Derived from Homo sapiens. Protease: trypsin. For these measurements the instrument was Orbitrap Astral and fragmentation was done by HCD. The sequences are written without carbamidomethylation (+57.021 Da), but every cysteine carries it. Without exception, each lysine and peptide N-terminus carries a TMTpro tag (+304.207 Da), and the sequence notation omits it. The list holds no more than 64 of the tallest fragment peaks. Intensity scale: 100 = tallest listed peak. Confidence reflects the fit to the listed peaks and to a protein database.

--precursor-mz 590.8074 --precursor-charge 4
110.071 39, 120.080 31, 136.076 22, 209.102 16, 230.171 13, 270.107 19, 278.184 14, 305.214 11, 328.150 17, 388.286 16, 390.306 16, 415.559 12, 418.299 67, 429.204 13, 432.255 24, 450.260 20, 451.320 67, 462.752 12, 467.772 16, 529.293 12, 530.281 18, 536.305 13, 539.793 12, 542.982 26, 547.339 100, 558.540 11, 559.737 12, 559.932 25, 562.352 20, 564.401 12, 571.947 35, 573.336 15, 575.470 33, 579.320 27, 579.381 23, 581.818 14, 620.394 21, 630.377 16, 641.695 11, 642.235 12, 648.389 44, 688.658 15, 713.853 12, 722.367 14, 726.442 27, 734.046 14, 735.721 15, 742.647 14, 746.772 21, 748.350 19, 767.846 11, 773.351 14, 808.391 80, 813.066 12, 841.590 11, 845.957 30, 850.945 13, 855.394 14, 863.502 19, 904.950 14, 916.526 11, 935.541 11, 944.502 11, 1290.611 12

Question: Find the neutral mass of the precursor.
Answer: 2359.200 Da, obtained as 4 × (m/z − 1.00728).

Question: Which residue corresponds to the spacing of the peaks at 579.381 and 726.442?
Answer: The gap is 147.061, which matches phenylalanine (F), residue mass 147.068.

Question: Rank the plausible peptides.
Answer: LETPGDENEHAHFQK
Estimated probability: 0.99
Runners-up: none close

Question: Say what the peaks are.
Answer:
| m/z | ion |
|---|---|
| 451.320 | y1 |
| 579.381 | y2 |
| 726.442 | y3 |
| 863.502 | y4 |
| 432.255 | y4^2 |
| 467.772 | y5^2 |
| 536.305 | y6^2 |
| 722.367 | y9^2 |
| 808.391 | y11^2 |
| 418.299 | b1 |
| 547.339 | b2 |
| 648.389 | b3 |
| 562.352 | y2-NH3 |
| 630.377 | b3-H2O |
| 390.306 | a1 |
| 620.394 | a3 |
| 209.102 | int. HA |
| 270.107 | int. PGD |
| 328.150 | int. ETP |
| 642.235 | int. PGDENE |
| 110.071 | imm. H |
| 120.080 | imm. F |
| 305.214 | whole tag |

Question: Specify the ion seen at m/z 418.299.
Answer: At m/z 418.299: b1, corresponding to the first residue (L), charge 1+.

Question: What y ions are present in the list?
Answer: y1, y2, y3, y4, y5, y6, y9 and y11.

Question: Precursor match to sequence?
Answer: The m/z calculates to 590.8086, so the error is -2.1 ppm.

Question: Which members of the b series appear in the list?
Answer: b1, b2 and b3.